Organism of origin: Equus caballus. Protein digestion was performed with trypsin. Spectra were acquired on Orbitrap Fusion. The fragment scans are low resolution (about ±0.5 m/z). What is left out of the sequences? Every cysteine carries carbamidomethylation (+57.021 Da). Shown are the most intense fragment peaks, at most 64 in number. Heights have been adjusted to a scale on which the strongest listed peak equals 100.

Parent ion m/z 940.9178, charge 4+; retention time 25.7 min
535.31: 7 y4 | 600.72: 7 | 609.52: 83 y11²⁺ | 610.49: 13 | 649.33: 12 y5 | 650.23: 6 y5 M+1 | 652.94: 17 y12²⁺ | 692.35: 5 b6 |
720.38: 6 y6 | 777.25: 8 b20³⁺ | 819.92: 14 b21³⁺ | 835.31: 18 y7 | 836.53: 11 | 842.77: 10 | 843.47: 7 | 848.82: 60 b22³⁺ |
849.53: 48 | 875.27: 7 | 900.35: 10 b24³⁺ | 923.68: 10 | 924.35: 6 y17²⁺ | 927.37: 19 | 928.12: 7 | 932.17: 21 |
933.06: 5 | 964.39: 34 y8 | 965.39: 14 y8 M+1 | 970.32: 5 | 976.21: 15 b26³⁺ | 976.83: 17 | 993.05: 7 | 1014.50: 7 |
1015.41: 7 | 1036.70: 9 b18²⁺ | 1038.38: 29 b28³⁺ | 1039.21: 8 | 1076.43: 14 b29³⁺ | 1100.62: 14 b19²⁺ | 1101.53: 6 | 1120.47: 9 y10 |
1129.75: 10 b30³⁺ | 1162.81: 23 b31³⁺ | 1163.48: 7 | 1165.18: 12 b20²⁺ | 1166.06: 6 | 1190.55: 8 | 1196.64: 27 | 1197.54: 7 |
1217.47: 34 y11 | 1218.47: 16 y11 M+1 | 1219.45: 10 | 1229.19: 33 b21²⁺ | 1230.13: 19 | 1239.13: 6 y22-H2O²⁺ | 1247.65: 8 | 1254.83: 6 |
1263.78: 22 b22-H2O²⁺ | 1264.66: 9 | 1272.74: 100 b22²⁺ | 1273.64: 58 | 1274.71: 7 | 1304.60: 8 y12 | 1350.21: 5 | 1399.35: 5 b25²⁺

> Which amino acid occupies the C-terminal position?
R, arginine.

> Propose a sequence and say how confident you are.
ADDKVYPGEQYTYVM(+15.99)HASQEQSPGVEDANCVTR
Confidence: 99%